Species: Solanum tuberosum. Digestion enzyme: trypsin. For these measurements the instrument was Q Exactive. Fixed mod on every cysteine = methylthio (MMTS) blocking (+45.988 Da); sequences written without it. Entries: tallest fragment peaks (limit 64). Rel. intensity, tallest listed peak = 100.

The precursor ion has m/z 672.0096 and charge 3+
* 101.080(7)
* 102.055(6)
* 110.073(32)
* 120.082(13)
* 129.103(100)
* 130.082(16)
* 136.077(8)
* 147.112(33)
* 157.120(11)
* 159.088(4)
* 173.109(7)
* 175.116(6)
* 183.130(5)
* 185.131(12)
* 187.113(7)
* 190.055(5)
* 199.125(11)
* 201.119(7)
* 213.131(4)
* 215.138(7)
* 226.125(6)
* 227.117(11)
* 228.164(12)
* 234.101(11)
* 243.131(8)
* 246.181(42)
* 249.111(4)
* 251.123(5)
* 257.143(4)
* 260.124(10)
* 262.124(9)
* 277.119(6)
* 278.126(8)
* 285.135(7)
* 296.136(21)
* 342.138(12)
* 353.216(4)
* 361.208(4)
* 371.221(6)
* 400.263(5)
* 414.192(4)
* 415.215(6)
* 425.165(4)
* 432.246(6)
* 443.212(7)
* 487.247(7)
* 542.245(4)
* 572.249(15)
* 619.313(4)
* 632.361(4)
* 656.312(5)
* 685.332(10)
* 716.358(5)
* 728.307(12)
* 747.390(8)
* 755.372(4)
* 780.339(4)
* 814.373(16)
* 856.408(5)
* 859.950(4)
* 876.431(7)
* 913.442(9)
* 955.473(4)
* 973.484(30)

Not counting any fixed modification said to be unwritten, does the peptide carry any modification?
Modifications to report: none.

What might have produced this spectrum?
#1 GTHFEIEVKPEDTVADVK: 0.99

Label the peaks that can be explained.
- y1-H2O, 129.103
- y2, 246.181
- y1, 147.112
- imm(H), 110.073
- y9, 973.484
- b3, 296.136
- b7, 814.373
- b5, 572.249
- imm(F), 120.082
- b6, 685.332
- b8, 913.442
- b3-H2O, 278.126
- y7, 747.390
- y9 2+, 487.247
- internal-HF, 285.135
- y8, 876.431
- y4, 432.246
- internal-FE, 277.119
- imm(E), 102.055
- y4-NH3, 415.215
- y3, 361.208
- y6, 632.361
- internal-PEDTV, 542.245
- y9-H2O, 955.473
- y15 2+, 859.950

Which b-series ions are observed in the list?
b3, b5, b6, b7 and b8.

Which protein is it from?
Ubiquitin receptor RAD23 (KY290_013836, A0ABQ7VMX0), residues 10 to 27 (shared; other genes: 3).